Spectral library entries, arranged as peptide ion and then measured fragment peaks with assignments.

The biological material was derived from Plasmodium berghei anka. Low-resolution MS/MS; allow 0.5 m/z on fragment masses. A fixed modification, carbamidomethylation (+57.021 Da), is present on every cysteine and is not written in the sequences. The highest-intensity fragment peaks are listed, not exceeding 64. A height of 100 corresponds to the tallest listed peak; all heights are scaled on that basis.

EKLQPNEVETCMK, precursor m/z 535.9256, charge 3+
120.06;30,
129.08;73 y1-H2O,
130.05;22,
131.13;20,
133.12;15,
136.07;31,
147.12;23 y1,
185.17;22,
187.17;16,
207.16;18,
212.12;18,
240.16;27 b2-H2O,
241.17;14,
244.14;18,
262.18;15,
278.12;19 y2,
299.04;18,
324.16;22,
341.11;32,
351.13;19,
353.18;19 b3-H2O,
355.23;16,
370.10;18,
373.18;27,
377.11;14,
391.20;17,
395.15;23,
411.32;21 b7-H2O++,
420.14;15 y3-H2O or b7++,
423.14;14,
425.32;18,
438.22;34 y3,
446.19;17,
451.14;23,
464.29;27,
475.14;14,
481.19;40,
482.13;19,
484.31;16,
497.25;14,
499.25;42 b4,
503.02;17,
505.29;37,
506.34;22,
514.16;100,
518.35;35,
519.29;21,
521.20;22 y4-H2O,
526.27;17,
527.38;60,
533.26;14,
539.21;41 y4,
542.28;18,
637.27;21,
639.82;14,
650.10;37,
668.24;95 y5,
669.16;22 y5 M+1,
693.44;17,
697.26;14,
767.30;44 y6,
839.54;14,
869.31;16,
896.34;15 y7
P(correct): 0.99

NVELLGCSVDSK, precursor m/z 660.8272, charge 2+
120.05;5,
127.07;7,
129.12;9 y1-H2O,
130.06;5,
132.99;3,
136.09;5,
141.11;10,
147.08;6 y1,
169.07;14,
186.17;100 a2,
187.08;10,
197.16;8 b2-NH3,
201.05;3,
214.11;54 b2,
215.05;13,
218.20;4,
227.19;3,
228.08;5,
229.15;6,
234.16;16 y2,
243.16;8,
257.10;3,
274.26;3,
284.18;4,
287.03;5,
305.13;4,
309.07;4,
326.15;7 b3-NH3,
341.13;3,
342.30;5,
343.13;50 b3,
344.09;5,
349.10;17 y3,
386.08;4,
395.22;3,
411.27;5,
413.19;4,
440.17;4,
448.21;9 y4,
456.18;16 b4,
457.24;4 b4 M+1,
462.13;4,
468.27;3,
481.94;3,
516.94;5,
519.12;4,
524.19;3,
535.18;12 y5,
569.30;4 b5,
608.68;4,
632.23;6,
695.38;8 y6,
696.16;4,
734.24;4 y7-H2O,
752.26;64 y7,
753.28;17 y7 M+1,
847.30;3 y8-H2O,
865.31;51 y8,
866.34;11 y8 M+1,
978.35;31 y9,
979.47;8 y9 M+1,
1089.55;8 y10-H2O,
1107.59;29 y10,
1108.60;10 y10 M+1
P(correct): 0.99

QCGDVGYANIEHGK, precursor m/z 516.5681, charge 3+
120.06;23,
129.08;48 y1-H2O,
130.09;10,
136.05;100 imm(Y),
137.05;8,
147.14;9 y1,
155.08;8,
173.07;8,
181.12;10,
185.10;12,
186.14;22,
187.09;16,
193.13;14,
195.13;9,
204.13;12 y2,
213.08;8,
221.12;9,
243.16;8,
244.13;22,
272.09;23,
292.15;9 y5++,
329.12;16,
333.06;11,
341.13;34 y3,
342.10;10,
349.14;11 y6++,
384.57;13 y7++,
435.17;8,
443.07;20 b4-H2O,
444.07;25 b4-NH3,
452.18;14 y4-H2O,
458.70;12,
459.66;11,
460.96;12,
466.30;13 y8++,
470.20;24 y4,
486.40;8,
494.88;23 y9++,
507.52;10,
542.12;9 b5-H2O,
544.37;13 y10++,
565.16;10,
583.23;22 y5,
584.22;9 y5 M+1,
599.19;33 b6-H2O,
600.18;22,
617.10;24 b6,
618.15;9 b6 M+1,
630.25;18 y12++,
644.84;14,
645.46;11,
680.31;14 y6-NH3,
697.33;41 y6,
698.28;16 y6 M+1,
701.29;12 b13++ or y13-H2O++,
751.25;10,
762.24;15 b7-H2O,
768.29;38 y7,
769.23;20 y7 M+1,
780.34;8,
818.37;11,
931.42;8 y8,
988.42;14 y9,
989.46;10 y9 M+1
P(correct): 0.99